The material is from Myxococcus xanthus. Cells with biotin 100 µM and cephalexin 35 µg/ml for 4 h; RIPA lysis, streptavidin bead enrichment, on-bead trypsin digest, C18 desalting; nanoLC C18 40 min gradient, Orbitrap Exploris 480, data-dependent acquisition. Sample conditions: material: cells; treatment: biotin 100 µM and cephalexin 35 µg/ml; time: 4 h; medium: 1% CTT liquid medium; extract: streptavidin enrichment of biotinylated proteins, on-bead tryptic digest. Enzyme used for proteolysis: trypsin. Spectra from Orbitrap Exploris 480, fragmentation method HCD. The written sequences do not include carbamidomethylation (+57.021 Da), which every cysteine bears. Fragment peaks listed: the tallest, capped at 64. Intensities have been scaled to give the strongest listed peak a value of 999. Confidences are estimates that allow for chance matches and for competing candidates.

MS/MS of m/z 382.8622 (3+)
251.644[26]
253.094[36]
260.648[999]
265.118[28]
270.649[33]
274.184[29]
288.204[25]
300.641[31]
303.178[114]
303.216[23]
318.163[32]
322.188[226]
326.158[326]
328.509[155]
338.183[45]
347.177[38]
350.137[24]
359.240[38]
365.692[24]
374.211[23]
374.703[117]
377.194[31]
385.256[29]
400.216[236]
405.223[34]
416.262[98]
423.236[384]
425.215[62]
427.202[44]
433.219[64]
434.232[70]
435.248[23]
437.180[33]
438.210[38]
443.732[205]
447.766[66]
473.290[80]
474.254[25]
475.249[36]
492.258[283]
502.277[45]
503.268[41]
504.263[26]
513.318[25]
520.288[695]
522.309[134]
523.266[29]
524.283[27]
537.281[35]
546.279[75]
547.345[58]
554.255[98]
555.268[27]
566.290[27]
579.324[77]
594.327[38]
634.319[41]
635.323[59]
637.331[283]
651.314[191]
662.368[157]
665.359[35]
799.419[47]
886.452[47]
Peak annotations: 303.22 = y2, 328.51 = y8+++, 377.19 = parent-NH3+++, 400.22 = y6++, 443.73 = y7++, 492.26 = y8++, 547.35 = y4, 662.37 = y5, 799.42 = y6, 886.45 = y7
Candidate: YPSHDIMKR
Confidence: 99%
Lower-ranked matches: none
Modified residues: none; Chemical formula: C50H79N15O14S; Calculated mass: 1145.5652 Da; Mass error: -0.3 ppm; Source protein: Thiazole synthase (thiG, Q1D7A6); Taxon: Myxococcus xanthus; Observed mass: 1145.565 Da; Order not fixed by the main ion series: I6-M7, K8-R9